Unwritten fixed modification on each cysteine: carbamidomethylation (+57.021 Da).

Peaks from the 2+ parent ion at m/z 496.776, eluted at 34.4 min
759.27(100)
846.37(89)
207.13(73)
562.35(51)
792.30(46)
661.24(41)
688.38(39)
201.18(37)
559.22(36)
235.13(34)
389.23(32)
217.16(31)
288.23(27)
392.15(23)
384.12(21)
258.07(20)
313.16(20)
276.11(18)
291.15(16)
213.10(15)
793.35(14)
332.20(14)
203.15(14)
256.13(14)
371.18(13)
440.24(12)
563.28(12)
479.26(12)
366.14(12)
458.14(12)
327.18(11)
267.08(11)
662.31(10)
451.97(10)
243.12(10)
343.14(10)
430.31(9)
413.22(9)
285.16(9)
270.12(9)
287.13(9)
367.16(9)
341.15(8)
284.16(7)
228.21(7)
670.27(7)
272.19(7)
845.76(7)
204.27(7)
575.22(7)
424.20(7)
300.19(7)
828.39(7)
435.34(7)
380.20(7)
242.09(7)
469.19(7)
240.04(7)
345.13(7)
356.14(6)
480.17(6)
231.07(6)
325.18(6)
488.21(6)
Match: SLMVGITSGK 99%
Monoisotopic mass: 991.5372 Da; Explained intensity: 32%; Bonds covered: 6 of 9; Taxon: Bacillus subtilis; Neutral mass: 991.537 Da; Order not fixed by the main ion series: S1-L2, G5-I6, S8-G9
Fragment matches:
  201.18 b2
  291.15 y3
  332.20 b3
  392.15 y4
  413.22 b4-H2O
  562.35 y6
  563.28 y6 isotope
  661.24 y7
  662.31 y7 isotope
  792.30 y8
  793.35 y8 isotope
  828.39 b9-H2O
  846.37 b9

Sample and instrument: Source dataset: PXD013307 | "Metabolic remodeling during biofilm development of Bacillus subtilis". This one is from Bacillus subtilis subsp. subtilis NCIB 3610 = ATCC 6051 = DSM 10. Conditions of this sample: strain: NCIB 3610; material: pellicle biofilm cells; time: 32 h. Protein cleavage by trypsin. Note that fragmentation was by HCD. Fragments were measured at unit resolution, so match them within 0.5 m/z.